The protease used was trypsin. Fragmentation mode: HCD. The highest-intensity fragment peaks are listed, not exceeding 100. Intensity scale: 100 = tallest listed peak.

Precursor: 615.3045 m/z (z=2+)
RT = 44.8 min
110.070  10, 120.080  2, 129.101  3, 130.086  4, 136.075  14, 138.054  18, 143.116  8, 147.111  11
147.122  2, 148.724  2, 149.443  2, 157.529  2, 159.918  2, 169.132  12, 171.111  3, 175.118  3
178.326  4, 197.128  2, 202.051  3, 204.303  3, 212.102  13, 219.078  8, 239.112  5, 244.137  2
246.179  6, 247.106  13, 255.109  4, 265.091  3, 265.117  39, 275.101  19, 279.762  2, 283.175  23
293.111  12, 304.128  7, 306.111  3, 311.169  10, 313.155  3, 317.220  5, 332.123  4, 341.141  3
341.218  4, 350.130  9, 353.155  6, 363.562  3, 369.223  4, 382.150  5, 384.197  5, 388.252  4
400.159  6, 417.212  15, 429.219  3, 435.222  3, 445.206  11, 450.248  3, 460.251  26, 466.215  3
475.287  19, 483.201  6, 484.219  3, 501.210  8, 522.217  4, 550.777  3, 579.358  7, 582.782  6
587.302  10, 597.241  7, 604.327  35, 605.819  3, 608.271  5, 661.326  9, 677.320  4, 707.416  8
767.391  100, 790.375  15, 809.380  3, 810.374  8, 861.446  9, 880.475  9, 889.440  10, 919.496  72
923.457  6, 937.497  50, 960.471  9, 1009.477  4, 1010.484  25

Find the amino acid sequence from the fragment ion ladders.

Since the precursor at m/z 615.3045 has charge 2+, its neutral mass is 1228.594 Da.

y series read C-terminus first; origin at water plus a proton (19.018):
y1 147.111: +128.093 = K
y2 246.179: +99.068 = V
y3 317.220: +71.041 = A
y4 388.252: +71.032 = A
y5 475.287: +87.035 = S
y6 604.327: +129.040 = E
y7 767.391: +163.064 = Y
y8 880.475: +113.084 = L/I
y9 937.497: +57.022 = G
Between the last y ion and the whole peptide (MH+): 292.10 = a gap, perhaps E + Y

In the b series, reading runs from the N-terminus and begins at a proton (1.007):
b2 293.111: +292.104 = a gap, perhaps E + Y
b3 350.130: +57.019 = G

Putting the steps together: [292.104 Da]GLYESAAVK. This is not a full sequence. Leu and Ile weigh the same, so both are written L.

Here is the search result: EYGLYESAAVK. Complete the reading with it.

EY accounts for the 292.104 gap (calc. 292.106).
Whole peptide: calculated 1228.598 Da, measured 1228.594.

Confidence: confident, 99%
Matched peaks: y1-H2O 129.101 | y1-NH3 130.086 | imm. Y 136.075 | internal-GL-CO 143.116 | y1 147.111 | internal-GL 171.111 | y2 246.179 | a2 265.117 | b2-H2O 275.101 | b2 293.111 | y3 317.220 | b3-H2O 332.123 | b3 350.130 | y7^2+ 384.197 | y4 388.252 | b4-H2O 445.206 | y9-H2O^2+ 460.251 | y5 475.287 | y10^2+ 550.777 | y6-NH3 587.302 | y6 604.327 | b5-H2O 608.271 | y7 767.391 | y8 880.475 | y9-H2O 919.496 | y9 937.497